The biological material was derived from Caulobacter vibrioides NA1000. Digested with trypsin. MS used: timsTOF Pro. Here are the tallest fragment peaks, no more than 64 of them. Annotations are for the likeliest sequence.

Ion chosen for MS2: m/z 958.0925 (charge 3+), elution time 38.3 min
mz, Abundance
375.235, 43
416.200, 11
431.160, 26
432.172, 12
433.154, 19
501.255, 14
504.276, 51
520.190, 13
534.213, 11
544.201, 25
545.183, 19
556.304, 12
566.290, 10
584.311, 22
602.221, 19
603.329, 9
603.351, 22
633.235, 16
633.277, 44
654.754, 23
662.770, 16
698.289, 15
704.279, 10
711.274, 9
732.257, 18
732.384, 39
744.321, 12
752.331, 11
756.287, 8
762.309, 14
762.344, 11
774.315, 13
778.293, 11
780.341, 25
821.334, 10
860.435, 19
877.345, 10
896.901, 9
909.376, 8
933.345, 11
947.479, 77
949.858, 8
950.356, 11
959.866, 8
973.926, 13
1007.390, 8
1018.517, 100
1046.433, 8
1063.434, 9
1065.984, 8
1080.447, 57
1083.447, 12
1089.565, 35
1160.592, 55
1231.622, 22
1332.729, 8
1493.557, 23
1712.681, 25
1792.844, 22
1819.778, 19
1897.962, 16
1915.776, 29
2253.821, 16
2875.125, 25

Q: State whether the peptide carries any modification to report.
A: Yes, it has oxidation on M12.

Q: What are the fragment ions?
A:
y3 +LSR	375.235
y4 +E	504.276
y5 +V	603.351
y6 +E	732.384
y7 +Q	860.435
y8 +S	947.479
y9 +A	1018.517
y10 +A	1089.565
y11 +A	1160.592
y12 +A	1231.622
y17	1792.844
y17²⁺	896.901
b6	633.277
b7 +F	780.341
b8 +E	909.376
b10 +GN	1080.447
b16	1712.681
y9-NH3²⁺	501.255
y19-NH3²⁺	973.926
b7-H2O	762.344
b10-NH3	1063.434
b14-NH3	1493.557
internal PM[Oxidation]AD	431.160
internal SSEE	433.154
internal PM[Oxidation]ADMA	633.235

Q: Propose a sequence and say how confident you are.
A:
* ISSSEEFEGNPM[Oxidation]ADMAAAASQEVELSR (good)
* ISSSEEFEGNPMADM[Oxidation]AAAASQEVELSR (speculative)
The site of the modification is ambiguous.

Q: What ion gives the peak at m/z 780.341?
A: The peak at m/z 780.341 is the ion b7, which here means the first 7 residues (ISSSEEF), charge 1+.

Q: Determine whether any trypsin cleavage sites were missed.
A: There are none.

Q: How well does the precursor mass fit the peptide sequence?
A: Computed m/z 958.0919, giving +0.6 ppm error.